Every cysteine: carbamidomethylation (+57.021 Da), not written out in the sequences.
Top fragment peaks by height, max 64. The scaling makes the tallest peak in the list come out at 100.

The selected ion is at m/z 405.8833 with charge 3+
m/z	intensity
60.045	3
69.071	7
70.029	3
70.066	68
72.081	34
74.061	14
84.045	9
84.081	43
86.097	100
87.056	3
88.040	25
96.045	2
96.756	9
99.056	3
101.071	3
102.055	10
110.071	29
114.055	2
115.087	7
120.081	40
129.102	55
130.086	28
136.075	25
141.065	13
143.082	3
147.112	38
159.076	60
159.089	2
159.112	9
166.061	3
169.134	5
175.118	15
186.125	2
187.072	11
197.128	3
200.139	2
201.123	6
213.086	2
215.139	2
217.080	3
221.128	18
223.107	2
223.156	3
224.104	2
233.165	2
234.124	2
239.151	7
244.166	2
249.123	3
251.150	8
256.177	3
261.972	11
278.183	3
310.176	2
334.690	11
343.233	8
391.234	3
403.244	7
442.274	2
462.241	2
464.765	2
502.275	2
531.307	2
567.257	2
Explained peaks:
60.05 imm. S
70.07 imm. P
72.08 imm. V
74.06 y1++
84.08 imm. K-NH3
86.10 imm. L/I
88.04 a1
110.07 imm. H
120.08 imm. F
129.10 y1-H2O
130.09 y1-NH3
147.11 y1
159.08 a2
169.13 int. PV-CO
187.07 b2
197.13 int. PV
221.13 int. TF-CO
223.16 int. LH-CO
249.12 int. TF
251.15 int. LH
334.69 y6++
343.23 y3
391.23 y7++
464.77 y8++
531.31 y5
Proposed sequence: DATFLHSTPVK, probability 0.98
PTMs: none; Explained intensity: 76%; Neutral mass: 1214.628 Da

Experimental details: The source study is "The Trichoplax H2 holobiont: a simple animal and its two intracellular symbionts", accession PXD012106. The sample derives from Trichoplax sp. H2. Sample details: material: whole animals. The peptides come from proteins digested with trypsin. The instrument was Q Exactive, and the fragmentation method was HCD.